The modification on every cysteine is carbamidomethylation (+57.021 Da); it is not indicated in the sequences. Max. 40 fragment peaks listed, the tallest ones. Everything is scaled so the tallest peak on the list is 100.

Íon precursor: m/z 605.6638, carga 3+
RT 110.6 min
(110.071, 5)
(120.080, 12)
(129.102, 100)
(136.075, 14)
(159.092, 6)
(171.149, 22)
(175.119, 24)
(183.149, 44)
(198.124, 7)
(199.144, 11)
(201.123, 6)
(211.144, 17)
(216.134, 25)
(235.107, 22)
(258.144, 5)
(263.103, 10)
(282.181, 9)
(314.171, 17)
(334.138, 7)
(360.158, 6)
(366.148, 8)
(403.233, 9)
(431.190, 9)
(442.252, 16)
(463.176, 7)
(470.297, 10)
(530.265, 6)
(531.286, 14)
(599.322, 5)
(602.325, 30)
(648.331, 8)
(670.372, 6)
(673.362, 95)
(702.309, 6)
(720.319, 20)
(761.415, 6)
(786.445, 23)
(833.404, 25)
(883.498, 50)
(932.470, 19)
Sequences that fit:
- DFAEKELVPIAAQLDR (probable, 90%)
Modified residues: none; Molecular formula: C81H131N21O26; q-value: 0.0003; Source protein: Short-chain specific acyl-CoA dehydrogenase, mitochondrial (Acads, Q07417); Protein's organism: Mus musculus
Ions assigned:
(110.071, 5) [none]
(120.080, 12) [immonium F]
(129.102, 100) [none]
(136.075, 14) [none]
(159.092, 6) [none]
(171.149, 22) [none]
(175.119, 24) [y1]
(183.149, 44) [internal PI-28]
(198.124, 7) [none]
(199.144, 11) [none]
(201.123, 6) [none]
(211.144, 17) [internal PI]
(216.134, 25) [none]
(235.107, 22) [a2]
(258.144, 5) [internal EK]
(263.103, 10) [b2]
(282.181, 9) [internal PIA]
(314.171, 17) [none]
(334.138, 7) [b3]
(360.158, 6) [none]
(366.148, 8) [none]
(403.233, 9) [y3]
(431.190, 9) [none]
(442.252, 16) [y8^2+]
(463.176, 7) [b4]
(470.297, 10) [internal KELV]
(530.265, 6) [none]
(531.286, 14) [y4]
(599.322, 5) [none]
(602.325, 30) [y5]
(648.331, 8) [none]
(670.372, 6) [none]
(673.362, 95) [y6]
(702.309, 6) [b6-18]
(720.319, 20) [b6]
(761.415, 6) [none]
(786.445, 23) [y7]
(833.404, 25) [b7]
(883.498, 50) [y8]
(932.470, 19) [b8]

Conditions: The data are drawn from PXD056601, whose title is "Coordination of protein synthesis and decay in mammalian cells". Derived from Mus musculus. Enzymatic digestion was performed using trypsin. Acquisition details: instrument Orbitrap Exploris 480, fragmentation HCD.